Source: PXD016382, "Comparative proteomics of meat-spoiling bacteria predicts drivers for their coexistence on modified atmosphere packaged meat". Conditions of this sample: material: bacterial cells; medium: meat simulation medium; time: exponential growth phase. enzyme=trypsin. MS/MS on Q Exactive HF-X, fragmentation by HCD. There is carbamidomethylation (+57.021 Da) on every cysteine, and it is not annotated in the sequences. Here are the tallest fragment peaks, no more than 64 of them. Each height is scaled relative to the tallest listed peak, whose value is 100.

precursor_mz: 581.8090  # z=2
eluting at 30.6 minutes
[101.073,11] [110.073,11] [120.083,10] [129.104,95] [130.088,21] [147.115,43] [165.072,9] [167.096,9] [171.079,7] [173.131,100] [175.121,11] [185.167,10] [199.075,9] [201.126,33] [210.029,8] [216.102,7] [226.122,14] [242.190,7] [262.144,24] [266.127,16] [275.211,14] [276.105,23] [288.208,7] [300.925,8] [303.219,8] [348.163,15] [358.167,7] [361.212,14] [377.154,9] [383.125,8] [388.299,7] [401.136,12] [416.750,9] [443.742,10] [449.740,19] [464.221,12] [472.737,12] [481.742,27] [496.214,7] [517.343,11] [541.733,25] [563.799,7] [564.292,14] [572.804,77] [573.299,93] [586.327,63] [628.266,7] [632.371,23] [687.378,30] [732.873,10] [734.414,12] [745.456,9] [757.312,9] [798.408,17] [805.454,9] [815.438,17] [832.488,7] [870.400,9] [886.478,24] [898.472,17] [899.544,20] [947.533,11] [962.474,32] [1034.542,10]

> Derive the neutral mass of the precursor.
Using (m/z − 1.00728) × 2, the mass is 1161.603 Da.

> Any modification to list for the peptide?
Nope.

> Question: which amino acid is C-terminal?
Lysine [K].

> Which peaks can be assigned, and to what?
y1-H2O+ (129.104), prec-NH3++ (573.299), prec-H2O++ (572.804), y1+ (147.115), y5+ (632.371), y1-NH3+ (130.088), y2+ (275.211), b4-NH3+ (401.136), a1+ (101.073), y8+ (947.533), y4+ (517.343), y9+ (1034.542), y7++ (416.750), b8-H2O+ (870.400), b2-NH3+ (199.075), y6+ (745.456), b7-H2O+ (757.312), b2+ (216.102), y7+ (832.488), y3+ (388.299), b6-H2O+ (628.266), int. LDE (358.167)

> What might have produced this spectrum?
{"QSDSLDELKK": "high"}
Probable co-eluting peptide: SIM(ox)QTPQVDK [z=2] - b2+ (201.126), y2+ (262.144), b3+ (348.163), y3+ (361.212), y5+ (586.327), y6+ (687.378), y7+ (815.438), y8+ (962.474)